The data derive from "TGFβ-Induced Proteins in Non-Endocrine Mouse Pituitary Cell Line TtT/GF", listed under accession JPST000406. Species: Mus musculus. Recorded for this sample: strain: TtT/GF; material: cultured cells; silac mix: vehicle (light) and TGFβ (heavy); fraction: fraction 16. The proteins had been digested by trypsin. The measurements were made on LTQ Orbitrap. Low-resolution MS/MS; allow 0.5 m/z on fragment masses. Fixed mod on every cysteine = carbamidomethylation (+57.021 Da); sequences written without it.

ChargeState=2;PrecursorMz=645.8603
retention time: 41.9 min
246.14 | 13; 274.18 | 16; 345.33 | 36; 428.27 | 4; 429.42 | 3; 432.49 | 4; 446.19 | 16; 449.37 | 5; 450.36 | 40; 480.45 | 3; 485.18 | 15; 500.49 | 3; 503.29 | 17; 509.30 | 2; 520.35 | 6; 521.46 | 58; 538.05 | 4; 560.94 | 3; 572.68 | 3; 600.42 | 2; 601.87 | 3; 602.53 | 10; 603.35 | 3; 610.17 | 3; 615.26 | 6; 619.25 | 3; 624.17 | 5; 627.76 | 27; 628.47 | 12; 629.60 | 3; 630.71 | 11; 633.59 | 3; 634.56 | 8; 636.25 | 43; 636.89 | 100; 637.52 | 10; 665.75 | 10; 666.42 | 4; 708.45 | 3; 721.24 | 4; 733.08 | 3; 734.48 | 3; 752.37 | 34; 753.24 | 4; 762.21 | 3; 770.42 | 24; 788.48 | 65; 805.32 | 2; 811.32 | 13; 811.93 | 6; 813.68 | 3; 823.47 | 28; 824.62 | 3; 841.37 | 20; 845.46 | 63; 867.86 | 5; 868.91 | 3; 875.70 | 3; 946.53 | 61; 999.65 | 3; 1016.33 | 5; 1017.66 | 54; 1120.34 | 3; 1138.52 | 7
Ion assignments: 246.14 -> a2; 274.18 -> b2; 345.33 -> b3; 428.27 -> b4-H2O; 446.19 -> b4; 450.36 -> y4; 485.18 -> b5-H2O; 503.29 -> b5; 509.30 -> y11++; 521.46 -> y5; 600.42 -> b6; 634.56 -> y6; 636.89 -> parent-H2O++; 752.37 -> b8-H2O; 753.24 -> b8-H2O isotope; 770.42 -> b8; 788.48 -> y8; 823.47 -> b9-H2O; 824.62 -> b9-H2O isotope; 841.37 -> b9; 845.46 -> y9; 946.53 -> y10; 999.65 -> y11-H2O; 1017.66 -> y11; 1138.52 -> b12
Plausible peptides:
1. CLATGPGIAPTVK[+6.0201], very high, 99%
Modifications: a heavy SILAC label on K13 | Formula: C50[13C]6H97N15O17S | Calculated mass: 1289.7109 Da | Error: -3.7 ppm | Share of listed intensity explained: 74% | Cleavages seen: 9 of 12 | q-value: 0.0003 | Observed mass: 1289.706 Da | Order taken from the database: C1-L2, P10-V12